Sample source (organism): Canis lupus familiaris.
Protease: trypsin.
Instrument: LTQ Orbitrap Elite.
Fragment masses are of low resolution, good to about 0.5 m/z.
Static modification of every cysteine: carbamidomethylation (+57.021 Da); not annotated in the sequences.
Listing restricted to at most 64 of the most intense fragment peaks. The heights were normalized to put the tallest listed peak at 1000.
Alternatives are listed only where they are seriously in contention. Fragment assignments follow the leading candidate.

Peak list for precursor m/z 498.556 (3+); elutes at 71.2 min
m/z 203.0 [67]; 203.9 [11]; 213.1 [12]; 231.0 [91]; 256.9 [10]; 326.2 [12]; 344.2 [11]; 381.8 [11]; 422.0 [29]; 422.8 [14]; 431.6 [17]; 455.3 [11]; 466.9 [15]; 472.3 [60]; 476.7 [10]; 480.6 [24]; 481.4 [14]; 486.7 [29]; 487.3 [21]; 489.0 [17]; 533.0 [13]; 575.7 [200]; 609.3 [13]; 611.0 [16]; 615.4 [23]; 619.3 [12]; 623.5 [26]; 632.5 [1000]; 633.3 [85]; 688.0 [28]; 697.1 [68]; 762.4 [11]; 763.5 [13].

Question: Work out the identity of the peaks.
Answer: 575.7 [y9^2], 632.5 [y10^2 +L], 697.1 [y11^2 +E], 231.0 [b2 +TE], 486.7 [y8-H2O^2], 623.5 [y10-H2O^2], 688.0 [y11-H2O^2], 203.0 [a2]

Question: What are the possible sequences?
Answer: TELCEVFCHNGK
Conf.: 99%
Not ruled out: none close

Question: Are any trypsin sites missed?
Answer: Zero missed sites.

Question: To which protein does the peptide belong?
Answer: Glutathione hydrolase (GGT1, A0A8P0P4U8), residues 324 to 335.